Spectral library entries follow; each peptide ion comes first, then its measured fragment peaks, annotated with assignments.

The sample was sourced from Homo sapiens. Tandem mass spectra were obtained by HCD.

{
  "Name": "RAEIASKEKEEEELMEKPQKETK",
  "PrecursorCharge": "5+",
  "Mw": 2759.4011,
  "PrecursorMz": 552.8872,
  "mzs": [129.102, 130.086, 147.112, 216.134, 217.137, 226.118, 228.145, 230.149, 231.097, 240.134, 241.081, 248.160, 258.144, 259.092, 261.090, 329.193, 354.213, 357.187, 365.707, 424.556, 429.756, 442.275, 443.241, 460.241, 467.570, 470.271, 483.255, 485.270, 504.584, 505.253, 505.297, 507.291, 510.586, 513.314, 538.949, 541.308, 545.683, 546.082, 549.283, 549.483, 549.685, 550.794, 559.795, 562.804, 563.305, 571.811, 607.330, 616.338, 627.326, 628.339, 636.334, 671.856, 680.857, 700.853, 712.401, 730.408, 740.706, 756.371, 756.870, 765.374, 821.918, 858.500, 938.471, 987.548],
  "intensities": [100, 8, 15, 7, 10, 9, 8, 8, 7, 33, 8, 31, 11, 7, 7, 9, 9, 67, 16, 9, 14, 11, 9, 7, 12, 57, 7, 8, 14, 9, 10, 7, 8, 8, 11, 31, 7, 12, 10, 24, 15, 7, 37, 8, 9, 10, 7, 23, 9, 13, 12, 7, 13, 17, 12, 59, 11, 7, 10, 36, 18, 10, 7, 13],
  "ann": ["y(1)-H2O", "y(1)-NH3", "y(1)", "int SK", "", "int PQ", "b(2)", "y(2)-H2O", "int ET", "int KE-H2O", "int EE-H2O", "y(2)", "int KE", "int EE", "int ME", "a(3)", "int KPQ", "b(3)", "y(6)++", "b(11)+++", "y(7)++", "a(4)", "b(8)++", "", "b(12)+++", "b(4)", "int EKPQ", "y(8)-H2O++", "", "", "y(4)", "b(9)++", "b(13)+++", "a(5)", "", "b(5)", "", "", "precursor-H2O^5", "precursor-NH3^5", "precursor-NH3^5 13C", "y(9)-H2O++", "y(9)++", "b(10)-H2O++", "b(10)-H2O++ 13C", "b(10)++", "y(10)-H2O++", "y(10)++", "b(11)-H2O++", "b(6)", "b(11)++", "y(11)-H2O++", "y(11)++", "b(12)++", "y(6)-H2O", "y(6)", "y(18)+++", "b(13)-H2O++", "b(13)-H2O++ 13C", "b(13)++", "b(14)++", "y(7)", "y(15)++", "y(8)"]
}
Confidence: almost certain

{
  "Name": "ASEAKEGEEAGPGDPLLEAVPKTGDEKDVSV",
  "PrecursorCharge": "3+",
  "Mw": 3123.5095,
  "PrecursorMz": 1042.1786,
  "mzs": [108.331, 129.103, 132.928, 187.108, 194.682, 200.140, 205.119, 216.295, 226.156, 270.109, 288.119, 299.984, 359.156, 398.167, 487.251, 527.251, 547.308, 578.794, 587.803, 603.432, 616.296, 672.856, 676.353, 761.351, 796.937, 826.395, 826.897, 840.449, 890.918, 898.990, 899.490, 926.437, 931.398, 941.454, 946.813, 964.807, 966.960, 967.966, 970.490, 974.141, 974.476, 975.143, 975.968, 1002.436, 1020.285, 1034.033, 1036.507, 1057.517, 1059.450, 1062.047, 1098.569, 1156.582, 1163.589, 1174.598, 1225.092, 1227.610, 1255.118, 1255.623, 1269.626, 1273.656, 1290.117, 1319.646, 1328.560, 1345.706],
  "intensities": [5, 11, 5, 8, 4, 9, 10, 4, 7, 19, 10, 5, 10, 5, 6, 5, 5, 6, 40, 5, 26, 10, 18, 5, 6, 10, 18, 6, 18, 32, 45, 28, 19, 21, 9, 8, 5, 7, 33, 7, 29, 8, 11, 21, 6, 20, 32, 11, 9, 27, 7, 6, 7, 100, 7, 6, 10, 20, 7, 10, 7, 8, 48, 5],
  "ann": ["", "", "", "y(2)-H2O", "", "int AK", "y(2)", "", "int PK", "b(3)-H2O", "b(3)", "", "b(4)", "", "b(5)", "", "y(5)", "y(11)-H2O++", "y(11)++", "", "b(6)", "y(13)++", "y(6)", "", "", "b(17)++", "b(17)++ 13C", "", "b(18)++", "y(17)++", "y(17)++ 13C", "b(19)++", "b(9)", "", "", "", "b(20)-H2O++", "", "", "", "", "", "b(20)++", "b(10)", "", "", "precursor-NH3+++", "", "b(11)", "y(21)++", "", "y(11)-H2O", "", "y(11)", "b(25)++", "", "y(25)++", "y(25)++ 13C", "", "y(12)", "", "y(26)++", "b(14)", ""]
}
Confidence: almost certain